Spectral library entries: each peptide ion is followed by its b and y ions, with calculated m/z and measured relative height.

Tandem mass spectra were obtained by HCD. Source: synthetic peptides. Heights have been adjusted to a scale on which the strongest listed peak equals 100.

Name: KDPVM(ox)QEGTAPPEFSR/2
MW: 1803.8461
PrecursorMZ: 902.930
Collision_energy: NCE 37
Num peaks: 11
175.119 21 y1
244.129 25 b2
262.151 15 y2
409.219 18 y3
635.315 30 y5
715.344 23 b6
732.367 100 y6
803.405 35 y7
961.474 70 y9
1090.516 40 y10
1218.575 45 y11

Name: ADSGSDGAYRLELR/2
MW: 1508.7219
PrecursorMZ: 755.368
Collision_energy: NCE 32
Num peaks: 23
175.119 15 y1
187.071 4 b2
274.103 1 b3
288.203 37 y2
331.125 1 b4
417.246 3 y3
418.157 1 b5
460.769 1 y7++
489.280 88 y8++
530.330 5 y4
533.184 1 b6
546.793 2 y9++
590.205 1 b7
590.309 1 y10++
618.820 2 y11++
661.242 1 b8
662.336 100 y12++
719.850 2 y13++
977.553 1 y8
980.407 2 b10
1093.491 1 b11
1222.533 18 b12
1335.618 3 b13

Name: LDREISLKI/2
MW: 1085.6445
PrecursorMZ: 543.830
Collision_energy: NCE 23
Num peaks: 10
132.102 15 y1
260.197 23 y2
373.281 4 y3
429.774 11 y7++
478.282 44 b8++
487.287 35 y8++
627.346 6 b5
714.378 10 b6
827.462 100 b7
955.557 14 b8

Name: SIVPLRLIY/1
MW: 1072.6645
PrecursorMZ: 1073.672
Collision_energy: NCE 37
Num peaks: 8
201.123 88 b2
300.192 25 b3
397.245 20 b4
564.350 15 y4
666.430 100 b6
774.487 40 y6
779.514 30 b7
892.598 26 b8

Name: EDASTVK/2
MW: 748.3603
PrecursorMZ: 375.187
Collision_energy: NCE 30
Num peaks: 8
147.113 100 y1
245.077 5 b2
246.181 36 y2
253.153 1 y5++
347.229 41 y3
434.261 78 y4
505.298 59 y5
620.325 18 y6

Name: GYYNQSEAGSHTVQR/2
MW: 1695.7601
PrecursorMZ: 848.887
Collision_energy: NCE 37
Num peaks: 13
175.119 36 y1
221.092 24 b2
303.178 17 y2
402.246 17 y3
503.294 25 y4
640.353 25 y5
727.385 22 y6
784.406 89 y7
855.443 100 y8
984.486 74 y9
1071.518 99 y10
1199.576 27 y11
1313.619 31 y12

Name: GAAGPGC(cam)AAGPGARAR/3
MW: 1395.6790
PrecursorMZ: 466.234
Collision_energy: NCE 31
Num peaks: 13
129.066 23 b2
175.119 6 y1
200.103 9 b3
257.124 10 b4
314.188 2 y6++
342.699 6 y7++
378.217 9 y8++
413.736 27 y9++
493.751 26 y10++
522.262 63 y11++
570.788 100 y12++
599.299 77 y13++
634.817 50 y14++

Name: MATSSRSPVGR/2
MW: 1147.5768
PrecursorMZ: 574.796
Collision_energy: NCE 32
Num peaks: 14
175.119 100 y1
203.085 78 b2
232.140 16 y2
304.133 26 b3
379.717 12 y7++
423.233 16 y8++
428.262 42 y4
473.757 18 y9++
509.275 14 y10++
515.294 68 y5
634.298 26 b6
721.330 25 b7
917.451 36 b9
974.472 76 b10

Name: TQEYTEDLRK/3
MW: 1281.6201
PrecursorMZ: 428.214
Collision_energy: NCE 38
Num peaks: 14
147.113 21 y1
208.653 19 y3++
230.114 33 b2
266.166 5 y4++
303.214 17 y2
330.687 10 y5++
359.156 14 b3
381.211 15 y6++
416.298 100 y3
462.743 7 y7++
531.325 58 y4
660.367 59 y5
761.415 60 y6
924.479 18 y7

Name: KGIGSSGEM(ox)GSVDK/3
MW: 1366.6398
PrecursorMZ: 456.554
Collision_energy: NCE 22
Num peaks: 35
147.113 8 y1
186.124 2 b2
224.624 1 y4++
253.134 2 y5++
262.140 13 y2
294.161 1 b7++
299.208 9 b3
326.652 51 y6++
356.229 6 b4
358.682 15 b8++
361.208 9 y3
391.173 9 y7++
419.684 13 y8++
432.200 41 b9++
443.261 15 b5
448.240 14 y4
460.711 4 b10++
463.200 7 y9++
504.227 4 b11++
505.262 100 y5
506.716 2 y10++
530.293 21 b6
535.227 3 y11++
587.315 36 b7
591.769 1 y12++
611.274 4 b13++
620.280 2 y13++
652.297 54 y6
716.357 57 b8
781.340 5 y7
838.361 4 y8
863.393 2 b9
920.414 1 b10
925.393 1 y9
1007.446 1 b11

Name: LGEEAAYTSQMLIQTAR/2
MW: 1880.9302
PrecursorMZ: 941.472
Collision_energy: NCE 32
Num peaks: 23
171.113 11 b2
175.119 9 y1
246.156 5 y2
300.155 15 b3
347.204 10 y3
429.198 6 b4
475.262 25 y4
500.235 8 b5
571.272 8 b6
588.346 20 y5
701.430 17 y6
734.336 3 b7
832.471 24 y7
835.383 1 b8
960.530 18 y8
1047.562 56 y9
1050.474 2 b10
1148.609 100 y10
1311.673 94 y11
1382.710 66 y12
1453.747 32 y13
1582.789 8 y14
1711.832 1 y15

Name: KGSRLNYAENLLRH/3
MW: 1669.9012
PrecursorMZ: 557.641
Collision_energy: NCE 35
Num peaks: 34
137.081 3 b3++
156.077 47 y1
186.124 1 b2
215.132 1 b4++
269.677 4 y4++
312.178 13 y2
326.698 6 y5++
328.696 8 b6++
391.219 4 y6++
410.227 13 b7++
425.262 39 y3
426.738 2 y7++
429.257 3 b4
445.746 21 b8++
510.267 11 b9++
538.346 25 y4
542.341 2 b5
567.289 12 b10++
623.831 4 b11++
652.389 52 y5
656.384 13 b6
680.373 3 b12++
699.884 2 y11++
743.400 10 y12++
758.423 10 b13++
771.910 100 y13++
781.432 50 y6
819.447 7 b7
852.469 19 y7
890.484 7 b8
1015.532 4 y8
1019.527 6 b9
1133.570 3 b10
1242.659 2 y10

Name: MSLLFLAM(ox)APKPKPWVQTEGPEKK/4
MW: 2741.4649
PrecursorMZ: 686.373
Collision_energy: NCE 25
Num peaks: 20
147.113 4 y1
219.080 20 b2
275.208 3 y2
332.164 20 b3
445.248 11 b4
558.325 3 y5
592.316 4 b5
649.841 2 y11++
656.352 5 y17+++
680.031 27 y18+++
717.726 31 y19+++
762.414 2 y13++
766.749 100 y20+++
788.415 3 y7
804.443 63 y21+++
842.138 37 y22+++
871.149 45 y23+++
874.988 5 y15++
910.507 3 y16++
1019.543 3 y18++

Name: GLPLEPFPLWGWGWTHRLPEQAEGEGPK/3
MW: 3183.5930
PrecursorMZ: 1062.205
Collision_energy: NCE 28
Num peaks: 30
147.113 7 y1
171.113 7 b2
244.166 5 y2
268.166 25 b3
301.187 15 y3
381.250 6 b4
487.251 19 y5
510.292 17 b5
616.294 6 y6
687.331 4 y7
724.368 3 y13++
754.413 4 b7
774.892 3 y14++
815.389 5 y8
867.932 3 y15++
896.442 10 y16++
989.482 6 y17++
1017.993 28 y18++
1041.485 18 y10
1111.032 19 y19++
1154.569 5 y11
1167.574 4 y20++
1216.101 56 y21++
1289.635 9 y22++
1338.161 100 y23++
1402.683 10 y24++
1459.225 4 y25++
1507.751 4 y26++
1548.776 4 y14
1734.856 4 y15